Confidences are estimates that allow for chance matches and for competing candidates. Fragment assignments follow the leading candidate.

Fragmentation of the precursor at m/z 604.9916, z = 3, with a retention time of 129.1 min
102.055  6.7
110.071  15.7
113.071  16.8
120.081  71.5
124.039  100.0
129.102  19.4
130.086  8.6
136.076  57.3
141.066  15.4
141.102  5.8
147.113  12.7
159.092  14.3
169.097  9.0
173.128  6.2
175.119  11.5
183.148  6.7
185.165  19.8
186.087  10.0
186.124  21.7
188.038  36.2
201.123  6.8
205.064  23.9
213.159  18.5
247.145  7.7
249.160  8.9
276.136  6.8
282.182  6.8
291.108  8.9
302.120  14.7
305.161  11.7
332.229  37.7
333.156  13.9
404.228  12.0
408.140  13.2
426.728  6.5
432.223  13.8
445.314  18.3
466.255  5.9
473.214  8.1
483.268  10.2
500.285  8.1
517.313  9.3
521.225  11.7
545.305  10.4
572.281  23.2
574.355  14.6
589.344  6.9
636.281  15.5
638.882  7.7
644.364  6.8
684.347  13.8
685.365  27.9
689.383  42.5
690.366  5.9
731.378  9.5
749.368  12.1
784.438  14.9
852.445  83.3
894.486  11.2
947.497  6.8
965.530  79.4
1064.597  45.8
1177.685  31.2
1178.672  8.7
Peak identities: imm. E at 102.055 | imm. F at 120.081 | y1-H2O+ at 129.102 | y1-NH3+ at 130.086 | imm. Y at 136.076 | b2-CH4SO+ at 141.066 | y1+ at 147.113 | int VL-CO at 185.165 | int GGA at 186.087 | b2+ at 205.064 | int VL at 213.159 | int FV at 247.145 | int GAF at 276.136 | y2+ at 332.229 | int GGAF at 333.156 | int YDE at 408.140 | y6++ at 426.728 | y3+ at 445.314 | b6-CH4SO+ at 473.214 | y7++ at 483.268 | int LYDE at 521.225 | b7-CH4SO+ at 572.281 | y4+ at 574.355 | y9++ at 589.344 | b7+ at 636.281 | y10++ at 638.882 | b8-CH4SO+ at 685.365 | y5+ at 689.383 | b8+ at 749.368 | b9-CH4SO+ at 784.438 | y6+ at 852.445 | y7+ at 965.530 | y8+ at 1064.597 | y9+ at 1177.685
Peptide matches:
1. GM[Oxidation]GGAFVLVLYDEIK[Carbamidomethyl]K (0.90)
Molecular formula: C83H133N19O24S
Calculated monoisotopic mass: 1811.9492 Da
Share of listed intensity explained: 65%
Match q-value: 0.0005
Order taken from the database: G1-M2, G3-F6

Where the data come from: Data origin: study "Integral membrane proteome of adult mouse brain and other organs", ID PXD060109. The sample was sourced from Mus musculus. Sample conditions: genotype: wild type; material: kidney; extract: integral membrane fraction (carbonate-extracted); time: adult. Enzymatic digestion was performed using trypsin.